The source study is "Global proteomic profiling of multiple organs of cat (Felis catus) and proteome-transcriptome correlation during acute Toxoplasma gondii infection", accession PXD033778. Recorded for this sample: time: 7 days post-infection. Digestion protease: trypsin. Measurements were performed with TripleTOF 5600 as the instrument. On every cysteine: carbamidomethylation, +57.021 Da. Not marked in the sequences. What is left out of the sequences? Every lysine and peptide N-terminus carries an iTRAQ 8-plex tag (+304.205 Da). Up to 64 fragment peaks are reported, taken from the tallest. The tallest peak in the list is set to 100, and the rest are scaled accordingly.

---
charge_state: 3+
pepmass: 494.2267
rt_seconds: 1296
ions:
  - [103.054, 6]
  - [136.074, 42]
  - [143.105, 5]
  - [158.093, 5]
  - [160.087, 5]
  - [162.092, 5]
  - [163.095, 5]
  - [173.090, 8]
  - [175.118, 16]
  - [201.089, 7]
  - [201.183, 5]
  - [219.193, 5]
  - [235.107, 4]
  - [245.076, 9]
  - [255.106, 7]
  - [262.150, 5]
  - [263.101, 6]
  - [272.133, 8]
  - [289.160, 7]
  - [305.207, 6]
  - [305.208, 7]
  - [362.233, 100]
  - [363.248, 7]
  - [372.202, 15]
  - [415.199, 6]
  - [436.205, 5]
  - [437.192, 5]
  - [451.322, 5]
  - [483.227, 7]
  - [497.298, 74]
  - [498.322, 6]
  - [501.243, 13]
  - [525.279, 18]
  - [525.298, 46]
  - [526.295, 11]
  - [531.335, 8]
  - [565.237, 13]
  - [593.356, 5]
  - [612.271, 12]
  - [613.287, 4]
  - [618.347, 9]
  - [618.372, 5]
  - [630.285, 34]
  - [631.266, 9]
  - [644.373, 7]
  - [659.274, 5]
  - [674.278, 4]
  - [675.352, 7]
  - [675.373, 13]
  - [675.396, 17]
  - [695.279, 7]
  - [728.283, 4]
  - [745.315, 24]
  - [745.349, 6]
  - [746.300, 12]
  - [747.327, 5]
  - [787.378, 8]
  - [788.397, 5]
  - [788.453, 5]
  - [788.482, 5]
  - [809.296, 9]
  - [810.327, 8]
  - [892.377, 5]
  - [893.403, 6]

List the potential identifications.
- GYFDEEM(+15.99)NR, probability 99%

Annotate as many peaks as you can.
* 362.233 = b1
* 497.298 = a2
* 525.298 = b2
* 136.074 = immonium Y
* 630.285 = y5-CH4SO
* 175.118 = y1
* 501.243 = y4-CH4SO
* 565.237 = y4
* 245.076 = internal-DE
* 809.296 = y6
* 787.378 = b4
* 272.133 = y2-NH3
* 289.160 = y2
* 644.373 = a3
* 305.208 = cleaved tag
* 263.101 = internal-FD
* 158.093 = y1-NH3
* 436.205 = y3
* 892.377 = y7-CH4SO
* 235.107 = internal-FD-CO